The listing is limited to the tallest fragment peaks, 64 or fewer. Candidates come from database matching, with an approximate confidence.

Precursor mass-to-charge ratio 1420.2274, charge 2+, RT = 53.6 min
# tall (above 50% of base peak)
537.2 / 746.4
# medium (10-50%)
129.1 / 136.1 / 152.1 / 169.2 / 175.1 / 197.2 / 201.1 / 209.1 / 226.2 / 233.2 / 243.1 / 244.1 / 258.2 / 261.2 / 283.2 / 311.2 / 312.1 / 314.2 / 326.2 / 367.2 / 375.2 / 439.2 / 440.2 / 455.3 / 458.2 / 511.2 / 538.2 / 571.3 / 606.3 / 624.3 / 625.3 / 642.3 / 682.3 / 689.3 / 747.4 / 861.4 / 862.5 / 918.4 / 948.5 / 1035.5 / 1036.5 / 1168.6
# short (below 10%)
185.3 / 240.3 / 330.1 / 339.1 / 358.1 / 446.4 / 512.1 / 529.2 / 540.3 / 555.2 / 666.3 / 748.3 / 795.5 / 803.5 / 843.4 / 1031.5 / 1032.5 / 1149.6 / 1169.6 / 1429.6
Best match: M(+15.99)LNKPVEELNIITC(+57.02)HLGN(+0.98)GGSVSAIR
Assignment confidence: fairly confident
Competing matches: n/a
Mods: oxidation on M1, carbamidomethylation on C14 and deamidation on N18 | Calculated mass: 2838.4368 Da | Intensity explained: 36% | Bond coverage: 11 of 25 | Protein: Acetate kinase (ackA, P0A6A5) | Position in protein: 196-221 | Observed mass: 2838.440 Da | Order not fixed by the main ion series: M1-L2, K4-I12, T13-C14, G20-V22, S23-I25
Fragment ions:
- 746.4: y8
- 175.1: y1
- 243.1: b2-H2O
- 747.4: y8 iso1
- 261.2: b2
- 918.4: y10
- 375.2: b3
- 861.4: y9
- 689.3: y7
- 682.3: b6-NH3
- 1168.6: y12
- 233.2: a2
- 446.4: y4
- 1169.6: y12 iso1
- 843.4: y9-H2O
- 1429.6: y14
- 1031.5: y11
- 358.1: b3-NH3

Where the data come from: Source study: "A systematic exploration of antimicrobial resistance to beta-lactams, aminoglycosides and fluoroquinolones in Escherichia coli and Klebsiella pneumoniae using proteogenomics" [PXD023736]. Organism: Escherichia coli. For digestion, trypsin was used. Instrument: Orbitrap Fusion Lumos; fragmentation: HCD. Fragment masses are of low resolution, good to about 0.5 m/z.